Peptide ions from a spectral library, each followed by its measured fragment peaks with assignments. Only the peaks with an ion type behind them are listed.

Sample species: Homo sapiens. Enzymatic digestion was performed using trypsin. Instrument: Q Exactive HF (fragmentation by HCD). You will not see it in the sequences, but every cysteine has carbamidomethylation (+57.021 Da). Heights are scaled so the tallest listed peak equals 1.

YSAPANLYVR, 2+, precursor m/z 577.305
(136.076, 1.000) [imm. Y];(141.102, 0.149) [internal AP-28];(159.076, 0.051) [internal SA]
(169.097, 0.152) [internal AP];(175.120, 0.219) [y(1)];(200.139, 0.090) [internal NL-28]
(223.108, 0.216) [a(2)];(228.134, 0.076) [internal NL];(233.092, 0.673) [b(2)-18]
(251.102, 0.132) [b(2)];(274.186, 0.045) [y(2)];(283.140, 0.067) [internal PAN]
(304.129, 0.167) [b(3)-18];(396.223, 0.045) [internal PANL];(416.738, 0.419) [y(7)^2]
(437.253, 0.100) [y(3)];(452.257, 0.051) [y(8)^2];(550.340, 0.083) [y(4)]
(664.382, 0.183) [y(5)];(735.419, 0.242) [y(6)];(832.468, 0.809) [y(7)]
(903.509, 0.254) [y(8)];(990.536, 0.227) [y(9)]
Reliability: 99%

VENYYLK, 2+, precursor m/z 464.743
(102.055, 0.384) [imm. E];(129.102, 0.892) [y(1)-18];(130.087, 0.810) [y(1)-17]
(136.076, 1.000) [imm. Y];(147.113, 0.761) [y(1)];(201.123, 0.895) [a(2)]
(229.115, 0.274) [b(2)];(260.197, 0.430) [y(2)];(700.372, 0.474) [y(5)]
(829.411, 0.277) [y(6)]
Reliability: 90%

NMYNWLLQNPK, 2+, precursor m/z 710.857
(101.071, 0.070) [imm. Q];(104.053, 0.161) [imm. M];(129.102, 0.164) [y(1)-18]
(130.086, 0.075) [y(1)-17];(136.076, 0.686) [imm. Y];(147.113, 0.173) [y(1)]
(159.091, 0.166) [imm. W];(218.096, 1.000) [a(2)];(226.155, 0.092) [y(2)-18]
(229.065, 0.134) [b(2)-17];(242.150, 0.082) [internal LQ];(243.109, 0.057) [internal QN]
(244.166, 0.473) [y(2)];(246.091, 0.618) [b(2)];(273.134, 0.052) [internal NW-28]
(278.113, 0.180) [internal YN];(300.169, 0.045) [internal WL];(301.129, 0.077) [internal NW]
(341.182, 0.138) [y(3)-17];(356.193, 0.065) [internal LQN];(358.208, 0.395) [y(3)]
(392.128, 0.064) [b(3)-17];(409.154, 0.406) [b(3)];(414.213, 0.119) [internal NWL]
(464.190, 0.113) [internal YNW];(468.256, 0.068) [y(4)-18];(469.236, 0.131) [y(4)-17]
(486.266, 0.293) [y(4)];(527.300, 0.050) [internal NWLL];(599.351, 0.641) [y(5)]
(692.255, 0.067) [b(5)-17];(805.335, 0.059) [b(6)-17];(898.516, 0.419) [y(7)]
(995.531, 0.076) [y(8)-17];(1012.558, 0.488) [y(8)];(1175.619, 0.411) [y(9)]
Reliability: 99%